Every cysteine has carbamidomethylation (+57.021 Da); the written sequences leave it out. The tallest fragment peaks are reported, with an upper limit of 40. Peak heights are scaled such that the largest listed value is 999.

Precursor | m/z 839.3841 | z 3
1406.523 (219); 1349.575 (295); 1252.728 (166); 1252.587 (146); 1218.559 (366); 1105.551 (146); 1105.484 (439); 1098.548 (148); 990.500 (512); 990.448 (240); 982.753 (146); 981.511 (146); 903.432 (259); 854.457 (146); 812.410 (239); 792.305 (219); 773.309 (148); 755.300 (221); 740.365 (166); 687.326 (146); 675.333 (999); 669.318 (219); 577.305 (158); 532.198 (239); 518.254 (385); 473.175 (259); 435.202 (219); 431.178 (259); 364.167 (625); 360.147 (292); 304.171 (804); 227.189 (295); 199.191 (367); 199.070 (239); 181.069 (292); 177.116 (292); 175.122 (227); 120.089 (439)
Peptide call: LLEDEGFESFMIDSLDGAQDER
Confidence: fairly high
Formula: C107H162N26O42S; Monoisotopic mass: 2515.1061 Da; Precursor mass error: +9.7 ppm; Intensity explained: 18%; Protein match: NAD kinase (nadK, A0A496JGH9); Measured neutral mass: 2515.130 Da; Order taken from the database: L1-F10, L15-E21
Assigned peaks:
  175.12 y1
  773.31 y7-NH3
  903.43 y8
  990.45 y9
  1105.48 y10
  1218.56 y11
  1349.58 y12

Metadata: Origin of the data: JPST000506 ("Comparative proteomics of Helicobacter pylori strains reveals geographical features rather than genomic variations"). Recorded for this sample: organism: Helicobacter pylori. Protein digestion was performed with trypsin.